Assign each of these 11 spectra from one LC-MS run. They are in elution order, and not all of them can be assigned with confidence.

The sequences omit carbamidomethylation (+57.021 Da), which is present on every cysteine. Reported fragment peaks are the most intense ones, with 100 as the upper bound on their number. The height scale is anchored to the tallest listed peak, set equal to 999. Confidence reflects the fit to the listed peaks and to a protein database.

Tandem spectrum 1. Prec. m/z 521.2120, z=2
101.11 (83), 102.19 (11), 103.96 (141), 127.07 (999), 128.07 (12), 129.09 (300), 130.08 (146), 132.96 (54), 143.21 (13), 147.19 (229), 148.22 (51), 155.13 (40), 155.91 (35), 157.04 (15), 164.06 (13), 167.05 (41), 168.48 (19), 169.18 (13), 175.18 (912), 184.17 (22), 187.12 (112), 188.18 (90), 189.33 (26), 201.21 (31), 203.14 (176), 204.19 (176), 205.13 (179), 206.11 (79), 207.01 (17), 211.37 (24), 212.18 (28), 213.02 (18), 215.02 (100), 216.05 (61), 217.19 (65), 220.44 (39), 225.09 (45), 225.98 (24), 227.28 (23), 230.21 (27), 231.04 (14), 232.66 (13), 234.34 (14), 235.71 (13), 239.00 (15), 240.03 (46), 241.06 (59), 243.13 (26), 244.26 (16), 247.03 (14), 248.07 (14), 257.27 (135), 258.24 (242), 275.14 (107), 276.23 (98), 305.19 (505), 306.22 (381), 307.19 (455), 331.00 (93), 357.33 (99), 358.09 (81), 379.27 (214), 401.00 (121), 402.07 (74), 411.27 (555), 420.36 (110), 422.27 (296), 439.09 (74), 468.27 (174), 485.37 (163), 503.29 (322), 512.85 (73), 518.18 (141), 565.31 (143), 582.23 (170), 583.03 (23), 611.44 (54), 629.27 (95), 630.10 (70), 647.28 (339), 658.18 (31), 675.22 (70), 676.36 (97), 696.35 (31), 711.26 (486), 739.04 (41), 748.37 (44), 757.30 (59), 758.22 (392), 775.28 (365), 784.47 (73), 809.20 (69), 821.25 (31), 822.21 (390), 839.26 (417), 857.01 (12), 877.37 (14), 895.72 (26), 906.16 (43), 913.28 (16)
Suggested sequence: AMQECM[Oxidation]QK
Probability correct: 99%
Other contenders: none
Peak annotations:
y1+ +K	147.19
y2+ +Q	275.14
y3+ +M[Oxidation]	422.27
y4+ +C	582.23
y5+ +E	711.26
y6+ +Q	839.26
y6++	420.36
b2+ +AM	203.14
y1-H2O+	129.09
y2-H2O+	257.27
y2-NH3+	258.24
y4-NH3+	565.31
a2+	175.18
immonium M	103.96

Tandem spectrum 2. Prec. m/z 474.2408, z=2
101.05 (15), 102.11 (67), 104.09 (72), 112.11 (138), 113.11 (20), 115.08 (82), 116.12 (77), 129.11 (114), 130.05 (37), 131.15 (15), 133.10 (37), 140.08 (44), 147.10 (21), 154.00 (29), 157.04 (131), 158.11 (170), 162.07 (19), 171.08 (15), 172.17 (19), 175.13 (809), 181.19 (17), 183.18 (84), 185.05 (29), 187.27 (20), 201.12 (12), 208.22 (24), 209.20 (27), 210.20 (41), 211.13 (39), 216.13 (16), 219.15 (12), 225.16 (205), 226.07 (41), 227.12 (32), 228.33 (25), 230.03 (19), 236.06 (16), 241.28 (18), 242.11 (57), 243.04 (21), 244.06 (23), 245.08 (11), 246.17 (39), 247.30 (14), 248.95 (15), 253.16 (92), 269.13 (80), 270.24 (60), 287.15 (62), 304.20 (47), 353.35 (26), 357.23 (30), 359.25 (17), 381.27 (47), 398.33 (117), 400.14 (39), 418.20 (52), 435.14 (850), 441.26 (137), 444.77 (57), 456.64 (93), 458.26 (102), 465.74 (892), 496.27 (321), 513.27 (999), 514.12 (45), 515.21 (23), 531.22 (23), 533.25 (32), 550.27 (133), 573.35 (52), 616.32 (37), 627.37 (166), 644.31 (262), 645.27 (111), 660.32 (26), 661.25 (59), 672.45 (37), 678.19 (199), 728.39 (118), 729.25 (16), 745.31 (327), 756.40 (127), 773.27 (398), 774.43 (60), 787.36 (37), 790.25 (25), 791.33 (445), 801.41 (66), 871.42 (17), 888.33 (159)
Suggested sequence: RLQDMER
Probability correct: 99%
Other contenders: none
Peak annotations:
y1+ +R	175.13
y2+ +E	304.20
y3+ +M	435.14
y4+ +D	550.27
y5+ +Q	678.19
y6+ +L	791.33
b3+ +RLQ	398.33
b4+ +D	513.27
b5+ +M	644.31
b6+ +E	773.27
y1-H2O+	157.04
y1-NH3+	158.11
y2-NH3+	287.15
y3-NH3+	418.20
y4-NH3+	533.25
y5-H2O+	660.32
y5-NH3+	661.25
b2-NH3+	253.16
b3-NH3+	381.27
b4-NH3+	496.27
b5-NH3+	627.37
b6-NH3+	756.40
a1+	129.11
a2+	242.11
immonium M	104.09
b4+ iso1	514.12
b5+ iso1	645.27

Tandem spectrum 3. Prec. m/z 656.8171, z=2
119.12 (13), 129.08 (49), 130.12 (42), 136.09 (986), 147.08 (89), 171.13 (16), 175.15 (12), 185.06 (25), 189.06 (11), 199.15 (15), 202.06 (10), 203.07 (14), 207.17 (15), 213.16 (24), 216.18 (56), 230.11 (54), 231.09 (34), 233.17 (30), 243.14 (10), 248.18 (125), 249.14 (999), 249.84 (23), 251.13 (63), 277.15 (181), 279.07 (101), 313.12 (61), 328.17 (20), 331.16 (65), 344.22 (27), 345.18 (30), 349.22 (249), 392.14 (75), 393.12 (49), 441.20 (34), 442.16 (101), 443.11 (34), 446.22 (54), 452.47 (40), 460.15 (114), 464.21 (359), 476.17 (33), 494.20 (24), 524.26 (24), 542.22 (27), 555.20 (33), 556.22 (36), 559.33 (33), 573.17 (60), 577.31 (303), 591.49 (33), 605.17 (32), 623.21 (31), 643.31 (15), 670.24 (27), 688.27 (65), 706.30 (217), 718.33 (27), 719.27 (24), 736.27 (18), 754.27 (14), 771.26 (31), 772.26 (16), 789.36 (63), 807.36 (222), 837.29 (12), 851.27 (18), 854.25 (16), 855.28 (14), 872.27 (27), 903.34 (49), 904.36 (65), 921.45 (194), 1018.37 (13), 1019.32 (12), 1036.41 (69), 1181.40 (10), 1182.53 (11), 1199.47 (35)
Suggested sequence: no peptide assigned

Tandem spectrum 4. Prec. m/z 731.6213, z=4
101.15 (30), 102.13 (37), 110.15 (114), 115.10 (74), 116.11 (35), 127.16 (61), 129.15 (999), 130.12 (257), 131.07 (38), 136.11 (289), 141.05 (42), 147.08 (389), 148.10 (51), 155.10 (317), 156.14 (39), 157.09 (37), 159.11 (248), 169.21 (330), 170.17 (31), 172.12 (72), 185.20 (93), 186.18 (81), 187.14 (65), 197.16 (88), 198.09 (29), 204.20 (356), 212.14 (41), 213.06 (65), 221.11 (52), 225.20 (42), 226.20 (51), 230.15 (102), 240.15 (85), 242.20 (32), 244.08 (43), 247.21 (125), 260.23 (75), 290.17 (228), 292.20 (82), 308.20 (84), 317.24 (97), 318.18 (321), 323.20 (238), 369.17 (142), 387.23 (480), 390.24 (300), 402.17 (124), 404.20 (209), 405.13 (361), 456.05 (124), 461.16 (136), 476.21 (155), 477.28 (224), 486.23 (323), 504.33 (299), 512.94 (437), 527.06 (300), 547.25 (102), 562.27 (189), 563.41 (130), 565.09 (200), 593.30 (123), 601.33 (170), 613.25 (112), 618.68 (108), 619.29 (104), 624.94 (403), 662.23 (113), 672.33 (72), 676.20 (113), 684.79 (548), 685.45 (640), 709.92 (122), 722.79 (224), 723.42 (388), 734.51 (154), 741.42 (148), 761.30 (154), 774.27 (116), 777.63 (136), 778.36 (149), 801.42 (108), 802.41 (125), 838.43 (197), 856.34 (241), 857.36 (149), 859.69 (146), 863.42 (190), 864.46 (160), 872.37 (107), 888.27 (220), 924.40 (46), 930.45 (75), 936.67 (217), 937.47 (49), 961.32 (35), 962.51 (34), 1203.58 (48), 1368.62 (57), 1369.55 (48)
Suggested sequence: KYYGTKDPVPGYSVPAAEHSTITAWGK
Probability correct: 99%
Other contenders: none
Peak annotations:
y1+ +K	147.08
y2+ +G	204.20
y3+ +W	390.24
y4+ +A	461.16
y5+ +T	562.27
y8+ +STI	863.42
y13+	1368.62
y13++	684.79
y14++ +V	734.51
y16++ +YS	859.69
y17++ +G	888.27
y18++ +P	936.67
y18+++	624.94
b2+ +KY	292.20
b5+ +YGT	613.25
b6+ +K	741.42
b7+ +D	856.34
b8++ +P	477.28
b9++ +V	527.06
b13+++	486.23
y1-H2O+	129.15
b6-H2O+	723.42
b7-H2O+	838.43
a1+	101.15
b14++ or y15++	778.36
immonium H	110.15
immonium Y	136.11
immonium W	159.11
b7+ iso1	857.36

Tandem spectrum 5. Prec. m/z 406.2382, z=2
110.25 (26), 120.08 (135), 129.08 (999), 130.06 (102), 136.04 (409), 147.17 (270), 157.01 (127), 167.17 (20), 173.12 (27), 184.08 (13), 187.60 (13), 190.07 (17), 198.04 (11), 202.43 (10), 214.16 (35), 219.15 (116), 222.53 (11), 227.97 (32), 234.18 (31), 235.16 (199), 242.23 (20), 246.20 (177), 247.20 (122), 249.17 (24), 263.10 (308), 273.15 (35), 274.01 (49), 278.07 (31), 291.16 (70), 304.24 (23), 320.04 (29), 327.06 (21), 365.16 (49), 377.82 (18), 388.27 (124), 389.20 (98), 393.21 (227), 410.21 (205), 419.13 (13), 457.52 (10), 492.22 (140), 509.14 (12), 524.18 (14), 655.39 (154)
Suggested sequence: GVYVFVK
Probability correct: 95%
Other contenders: none
Peak annotations:
y1+ +K	147.17
y2+ +V	246.20
y3+ +F	393.21
y4+ +V	492.22
y5+ +Y	655.39
b2+ +GV	157.01
b3+ +Y	320.04
a2+	129.08
immonium F	120.08
immonium Y	136.04

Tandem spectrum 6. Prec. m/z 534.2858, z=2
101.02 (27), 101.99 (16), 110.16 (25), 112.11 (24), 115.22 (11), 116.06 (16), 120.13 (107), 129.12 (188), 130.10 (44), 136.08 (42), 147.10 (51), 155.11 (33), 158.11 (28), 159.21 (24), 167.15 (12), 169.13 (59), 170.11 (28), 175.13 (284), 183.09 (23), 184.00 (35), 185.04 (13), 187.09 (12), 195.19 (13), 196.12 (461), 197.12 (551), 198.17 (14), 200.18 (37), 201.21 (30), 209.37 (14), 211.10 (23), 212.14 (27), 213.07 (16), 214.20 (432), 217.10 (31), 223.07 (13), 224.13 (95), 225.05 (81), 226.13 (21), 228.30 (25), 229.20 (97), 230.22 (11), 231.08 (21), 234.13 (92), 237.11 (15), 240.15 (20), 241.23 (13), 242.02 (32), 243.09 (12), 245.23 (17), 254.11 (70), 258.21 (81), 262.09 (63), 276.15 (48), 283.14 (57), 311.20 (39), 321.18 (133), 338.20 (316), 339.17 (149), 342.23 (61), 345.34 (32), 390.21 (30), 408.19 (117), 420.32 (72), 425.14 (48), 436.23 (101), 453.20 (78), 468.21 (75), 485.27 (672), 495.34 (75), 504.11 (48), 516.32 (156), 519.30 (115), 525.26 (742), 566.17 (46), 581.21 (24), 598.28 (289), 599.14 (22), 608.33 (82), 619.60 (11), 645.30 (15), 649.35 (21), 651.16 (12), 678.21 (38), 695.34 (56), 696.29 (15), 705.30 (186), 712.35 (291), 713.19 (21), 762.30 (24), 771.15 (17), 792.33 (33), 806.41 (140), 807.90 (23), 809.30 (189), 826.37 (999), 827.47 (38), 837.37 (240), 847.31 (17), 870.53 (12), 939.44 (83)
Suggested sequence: no confident match

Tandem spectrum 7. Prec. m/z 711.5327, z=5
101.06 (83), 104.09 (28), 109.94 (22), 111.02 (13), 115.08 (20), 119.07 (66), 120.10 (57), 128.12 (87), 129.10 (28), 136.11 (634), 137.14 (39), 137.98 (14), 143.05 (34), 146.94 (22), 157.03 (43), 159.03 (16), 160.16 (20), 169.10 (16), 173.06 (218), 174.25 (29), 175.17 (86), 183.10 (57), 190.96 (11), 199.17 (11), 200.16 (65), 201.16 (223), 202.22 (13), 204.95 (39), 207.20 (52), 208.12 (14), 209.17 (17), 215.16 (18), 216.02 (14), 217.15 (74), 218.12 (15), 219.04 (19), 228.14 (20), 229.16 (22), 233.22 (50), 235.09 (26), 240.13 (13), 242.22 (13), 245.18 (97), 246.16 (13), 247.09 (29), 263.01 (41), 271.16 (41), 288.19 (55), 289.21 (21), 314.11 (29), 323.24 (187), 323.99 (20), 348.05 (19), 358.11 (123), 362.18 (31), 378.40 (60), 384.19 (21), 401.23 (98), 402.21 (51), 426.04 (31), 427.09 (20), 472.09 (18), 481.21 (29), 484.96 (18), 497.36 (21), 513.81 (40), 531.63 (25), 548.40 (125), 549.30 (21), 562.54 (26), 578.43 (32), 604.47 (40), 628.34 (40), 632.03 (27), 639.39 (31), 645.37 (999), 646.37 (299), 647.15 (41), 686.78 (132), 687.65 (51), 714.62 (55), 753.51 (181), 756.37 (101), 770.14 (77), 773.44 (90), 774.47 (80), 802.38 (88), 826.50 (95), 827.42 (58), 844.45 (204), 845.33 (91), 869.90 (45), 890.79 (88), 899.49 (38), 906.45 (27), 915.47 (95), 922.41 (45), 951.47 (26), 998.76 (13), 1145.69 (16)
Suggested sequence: VTMDDFLTAHHEM[Oxidation]GHIQYDM[Oxidation]AYAAQPFLLR
Probability correct: 65%
Other contenders: VTM[Oxidation]DDFLTAHHEMGHIQYDM[Oxidation]AYAAQPFLLR, 30%; VTM[Oxidation]DDFLTAHHEM[Oxidation]GHIQYDMAYAAQPFLLR, 5%
Too few site-determining ions to place the modification firmly.
Peak annotations under the best match:
y1+ +R	175.17
y2+ +L	288.19
y3+ +L	401.23
y4+ +F	548.40
y5+ +P	645.37
y5++	323.24
y6+ +Q	773.44
y7+ +A	844.45
y8+ +A	915.47
b2++ +VT	101.06
b15++	869.90
b19+++	753.51
y2-NH3+	271.16
y3-NH3+	384.19
y5-NH3+	628.34
y6-NH3+	756.37
y7-H2O+	826.50
b2-H2O+	183.10
b3-H2O+	314.11
a2+	173.06
b2+ or y3++	201.16
b20+++ or y20-H2O+++	802.38
immonium M	104.09
immonium Y	136.11
y4+ iso1	549.30
y5+ iso1	646.37
y7+ iso1	845.33

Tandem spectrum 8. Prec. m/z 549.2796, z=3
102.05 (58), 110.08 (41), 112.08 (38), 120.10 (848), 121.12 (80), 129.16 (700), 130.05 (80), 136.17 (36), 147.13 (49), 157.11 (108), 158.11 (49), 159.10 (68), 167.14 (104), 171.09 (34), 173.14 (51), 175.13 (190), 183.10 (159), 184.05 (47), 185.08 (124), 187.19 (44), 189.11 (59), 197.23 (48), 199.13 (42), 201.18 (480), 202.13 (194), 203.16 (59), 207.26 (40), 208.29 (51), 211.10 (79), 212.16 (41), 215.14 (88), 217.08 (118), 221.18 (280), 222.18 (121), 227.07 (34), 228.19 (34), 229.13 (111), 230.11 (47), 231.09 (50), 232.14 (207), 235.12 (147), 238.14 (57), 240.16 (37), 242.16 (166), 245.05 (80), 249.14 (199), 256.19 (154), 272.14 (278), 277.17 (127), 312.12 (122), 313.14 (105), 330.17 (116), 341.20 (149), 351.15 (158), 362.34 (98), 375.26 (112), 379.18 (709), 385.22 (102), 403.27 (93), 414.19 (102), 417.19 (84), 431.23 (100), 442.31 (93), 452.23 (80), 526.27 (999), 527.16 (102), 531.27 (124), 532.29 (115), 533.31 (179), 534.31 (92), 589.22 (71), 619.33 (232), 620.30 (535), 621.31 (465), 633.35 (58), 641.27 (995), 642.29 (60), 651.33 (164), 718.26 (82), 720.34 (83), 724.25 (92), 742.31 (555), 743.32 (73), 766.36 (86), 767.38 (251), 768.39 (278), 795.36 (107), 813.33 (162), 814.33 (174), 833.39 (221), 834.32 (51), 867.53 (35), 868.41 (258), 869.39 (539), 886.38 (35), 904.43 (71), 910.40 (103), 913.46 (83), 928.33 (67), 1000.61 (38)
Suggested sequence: LKVTFEDATDFFGR
Probability correct: 99%
Other contenders: none
Peak annotations:
y1+ +R	175.13
y2+ +G	232.14
y3+ +F	379.18
y4+ +F	526.27
y5+ +D	641.27
y6+ +T	742.31
y7+ +A	813.33
y8+ +D	928.33
b2+ +LK	242.16
b3+ +V	341.20
b3++	171.09
b4+ +T	442.31
b5+ +F	589.22
b7+ +ED	833.39
b7++	417.19
b8+ +A	904.43
y1-H2O+	157.11
y2-NH3+	215.14
immonium F	120.10
y4+ iso1	527.16
y5+ iso1	642.29
y6+ iso1	743.32
b7+ iso1	834.32

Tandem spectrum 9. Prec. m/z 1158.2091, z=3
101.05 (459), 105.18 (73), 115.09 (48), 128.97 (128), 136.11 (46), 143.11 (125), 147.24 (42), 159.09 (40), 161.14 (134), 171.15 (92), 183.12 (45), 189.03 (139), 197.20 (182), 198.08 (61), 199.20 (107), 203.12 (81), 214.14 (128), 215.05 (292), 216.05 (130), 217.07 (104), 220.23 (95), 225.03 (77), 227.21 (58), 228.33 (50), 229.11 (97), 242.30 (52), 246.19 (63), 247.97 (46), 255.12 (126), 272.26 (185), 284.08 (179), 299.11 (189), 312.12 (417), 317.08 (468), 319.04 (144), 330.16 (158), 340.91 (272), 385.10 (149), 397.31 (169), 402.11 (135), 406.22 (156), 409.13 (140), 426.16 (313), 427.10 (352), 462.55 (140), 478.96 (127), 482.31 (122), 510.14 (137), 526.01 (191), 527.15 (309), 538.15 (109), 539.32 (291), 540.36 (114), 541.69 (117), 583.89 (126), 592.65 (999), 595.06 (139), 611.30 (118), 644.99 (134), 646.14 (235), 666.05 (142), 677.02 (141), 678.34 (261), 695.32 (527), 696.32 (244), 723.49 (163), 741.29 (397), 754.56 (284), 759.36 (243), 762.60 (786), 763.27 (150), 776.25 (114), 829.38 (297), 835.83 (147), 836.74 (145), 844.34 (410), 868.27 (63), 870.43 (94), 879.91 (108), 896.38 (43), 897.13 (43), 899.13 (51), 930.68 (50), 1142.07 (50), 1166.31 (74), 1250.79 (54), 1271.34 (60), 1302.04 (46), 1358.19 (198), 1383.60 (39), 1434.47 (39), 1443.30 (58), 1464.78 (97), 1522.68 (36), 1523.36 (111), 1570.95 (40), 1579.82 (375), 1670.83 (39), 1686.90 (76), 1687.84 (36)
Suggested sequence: TSQIDTLLTSMNYSCAYPQDTTGNDRLPGPR
Probability correct: 99%
Other contenders: none
Peak annotations:
y2+ +PR	272.26
y4+ +PG	426.16
y5+ +L	539.32
y6+ +R	695.32
y10++	541.69
y11++ +T	592.65
y14++ +PQD	762.60
y15+ +Y	1686.90
y15++	844.34
y16++ +A	879.91
y19+++ +YSC	723.49
y22++ +SMN	1250.79
y26++	1464.78
y27++ +D	1522.68
b2+ +TS	189.03
b3+ +Q	317.08
b3++	159.09
b6+ +IDT	646.14
b7+ +L	759.36
y2-NH3+	255.12
y3-NH3+	312.12
y4-NH3+	409.13
y6-NH3+	678.34
y16-H2O++	870.43
b3-H2O+	299.11
b5-H2O+	527.15
b7-H2O+	741.29
immonium Y	136.11
y5+ iso1	540.36
y6+ iso1	696.32
y15+ iso1	1687.84

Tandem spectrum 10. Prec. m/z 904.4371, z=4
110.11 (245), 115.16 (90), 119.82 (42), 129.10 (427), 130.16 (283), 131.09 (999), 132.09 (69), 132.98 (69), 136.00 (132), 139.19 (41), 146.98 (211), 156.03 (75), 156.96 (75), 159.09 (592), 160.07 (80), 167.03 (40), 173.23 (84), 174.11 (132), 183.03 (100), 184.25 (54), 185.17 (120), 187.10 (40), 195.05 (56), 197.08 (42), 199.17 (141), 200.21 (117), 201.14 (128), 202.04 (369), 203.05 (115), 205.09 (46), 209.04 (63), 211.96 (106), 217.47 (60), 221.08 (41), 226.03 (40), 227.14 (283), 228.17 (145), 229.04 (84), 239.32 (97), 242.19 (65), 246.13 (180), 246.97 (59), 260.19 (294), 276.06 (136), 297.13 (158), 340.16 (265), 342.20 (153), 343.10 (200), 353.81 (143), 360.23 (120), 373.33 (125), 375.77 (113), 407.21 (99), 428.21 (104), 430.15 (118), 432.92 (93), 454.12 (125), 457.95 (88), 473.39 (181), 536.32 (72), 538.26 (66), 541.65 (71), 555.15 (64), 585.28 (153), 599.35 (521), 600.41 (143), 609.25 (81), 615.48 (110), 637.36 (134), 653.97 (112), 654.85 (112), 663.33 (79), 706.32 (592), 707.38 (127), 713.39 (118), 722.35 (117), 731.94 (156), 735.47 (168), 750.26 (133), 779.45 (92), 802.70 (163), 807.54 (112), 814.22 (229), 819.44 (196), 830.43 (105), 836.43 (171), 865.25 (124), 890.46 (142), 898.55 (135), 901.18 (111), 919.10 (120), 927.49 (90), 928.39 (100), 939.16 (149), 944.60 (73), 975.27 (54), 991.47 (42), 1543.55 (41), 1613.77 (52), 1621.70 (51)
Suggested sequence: SASNIDDVLGHHTGFLDTCLKDCMLTNPELLK
Probability correct: 90%
Other contenders: none
Peak annotations:
y1+ +K	146.98
y2+ +L	260.19
y3+ +L	373.33
y3++	187.10
y5+ +PE	599.35
y6+ +N	713.39
y8+ +LT	927.49
y21+++	836.43
b2+ +SA	159.09
b3+ +S	246.13
b4+ +N	360.23
b5+ +I	473.39
b17++	890.46
b29++	1621.70
y1-H2O+	129.10
y2-H2O+	242.19
b4-H2O+	342.20
b4-NH3+	343.10
a2+	131.09
immonium H	110.11
y5+ iso1	600.41

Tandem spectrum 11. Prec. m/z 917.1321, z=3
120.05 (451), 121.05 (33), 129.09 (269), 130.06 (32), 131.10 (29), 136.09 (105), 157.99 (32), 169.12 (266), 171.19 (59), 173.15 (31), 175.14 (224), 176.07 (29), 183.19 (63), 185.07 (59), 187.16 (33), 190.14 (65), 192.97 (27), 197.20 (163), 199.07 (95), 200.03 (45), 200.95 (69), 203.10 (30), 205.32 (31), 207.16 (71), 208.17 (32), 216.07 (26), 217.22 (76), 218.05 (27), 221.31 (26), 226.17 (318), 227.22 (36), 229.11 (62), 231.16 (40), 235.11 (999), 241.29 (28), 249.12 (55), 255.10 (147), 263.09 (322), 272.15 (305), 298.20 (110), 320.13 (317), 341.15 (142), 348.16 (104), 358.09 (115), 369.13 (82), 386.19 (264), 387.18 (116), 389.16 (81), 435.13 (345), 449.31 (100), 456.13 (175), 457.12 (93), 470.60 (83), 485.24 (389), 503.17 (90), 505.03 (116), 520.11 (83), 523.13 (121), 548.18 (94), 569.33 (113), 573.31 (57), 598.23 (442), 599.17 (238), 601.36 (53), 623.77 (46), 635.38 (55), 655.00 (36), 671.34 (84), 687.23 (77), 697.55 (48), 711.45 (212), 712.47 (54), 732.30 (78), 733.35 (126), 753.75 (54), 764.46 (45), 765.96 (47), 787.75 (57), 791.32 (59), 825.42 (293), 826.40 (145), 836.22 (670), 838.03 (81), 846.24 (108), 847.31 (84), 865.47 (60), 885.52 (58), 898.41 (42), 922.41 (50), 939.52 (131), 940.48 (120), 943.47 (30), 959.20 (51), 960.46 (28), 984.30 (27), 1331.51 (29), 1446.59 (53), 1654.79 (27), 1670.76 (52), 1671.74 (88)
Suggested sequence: DFGDLSFTPVPKDDLYNNLIVNPR
Probability correct: 99%
Other contenders: none
Peak annotations:
y1+ +R	175.14
y2+ +P	272.15
y3+ +N	386.19
y4+ +V	485.24
y5+ +I	598.23
y6+ +L	711.45
y7+ +N	825.42
y8+ +N	939.52
y14+	1670.76
y14++	836.22
y15++ +V	885.52
b2+ +DF	263.09
b3+ +G	320.13
b4+ +D	435.13
b5+ +L	548.18
b6+ +S	635.38
y2-NH3+	255.10
y3-NH3+	369.13
a2+	235.11
immonium F	120.05
immonium Y	136.09
y6+ iso1	712.47
y7+ iso1	826.40

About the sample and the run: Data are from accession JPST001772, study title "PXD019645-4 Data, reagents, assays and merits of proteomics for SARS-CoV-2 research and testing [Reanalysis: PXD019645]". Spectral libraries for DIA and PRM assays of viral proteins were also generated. For digestion, trypsin was used. Source instrument: Orbitrap Fusion Lumos. Fragment tolerance: 0.5 m/z.